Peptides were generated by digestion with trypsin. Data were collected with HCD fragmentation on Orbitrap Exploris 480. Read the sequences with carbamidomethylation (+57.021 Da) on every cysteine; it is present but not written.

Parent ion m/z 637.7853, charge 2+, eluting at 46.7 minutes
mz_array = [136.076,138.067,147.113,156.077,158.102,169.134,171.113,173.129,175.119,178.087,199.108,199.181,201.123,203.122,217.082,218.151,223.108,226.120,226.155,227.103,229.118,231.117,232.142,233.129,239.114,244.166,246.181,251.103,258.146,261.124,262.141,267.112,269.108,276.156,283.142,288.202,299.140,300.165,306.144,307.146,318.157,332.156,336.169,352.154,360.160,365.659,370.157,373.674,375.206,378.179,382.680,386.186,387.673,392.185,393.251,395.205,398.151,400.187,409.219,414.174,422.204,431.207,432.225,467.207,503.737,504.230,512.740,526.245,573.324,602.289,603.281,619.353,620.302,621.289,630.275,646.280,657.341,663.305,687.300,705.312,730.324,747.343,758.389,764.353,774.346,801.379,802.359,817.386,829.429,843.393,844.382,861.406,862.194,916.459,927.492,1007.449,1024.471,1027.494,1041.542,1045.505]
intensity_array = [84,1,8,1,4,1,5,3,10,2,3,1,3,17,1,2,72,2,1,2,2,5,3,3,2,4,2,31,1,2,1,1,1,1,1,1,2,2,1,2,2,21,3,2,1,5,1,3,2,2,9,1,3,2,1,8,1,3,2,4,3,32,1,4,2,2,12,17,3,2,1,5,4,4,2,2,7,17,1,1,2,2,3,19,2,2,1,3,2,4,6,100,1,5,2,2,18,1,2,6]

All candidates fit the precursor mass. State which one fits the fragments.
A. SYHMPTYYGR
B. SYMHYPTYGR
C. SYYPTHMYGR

Option C: SYYPTHMYGR.

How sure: 0.99
Marked peaks: 136.08 [immonium Y] | 171.11 [internal PT-CO] | 175.12 [y1] | 199.11 [internal PT] | 223.11 [a2] | 232.14 [y2] | 233.13 [internal YP-CO] | 239.11 [internal TH] | 251.10 [b2] | 261.12 [internal YP] | 269.11 [internal HM] | 318.16 [internal PTH-H2O] | 332.16 [y5++] | 336.17 [internal PTH] | 370.16 [internal THM] | 373.67 [y6-H2O++] | 378.18 [y3-NH3] | 382.68 [y6++] | 395.21 [y3] | 422.20 [y7-H2O++] | 431.21 [y7++] | 467.21 [internal PTHM] | 503.74 [y8-H2O++] | 504.23 [y8-NH3++] | 512.74 [y8++] | 526.25 [y4] | 630.28 [internal PTHMY] | 646.28 [y5-NH3] | 663.31 [y5] | 764.35 [y6] | 843.39 [y7-H2O] | 844.38 [y7-NH3] | 861.41 [y7] | 1007.45 [y8-NH3] | 1024.47 [y8]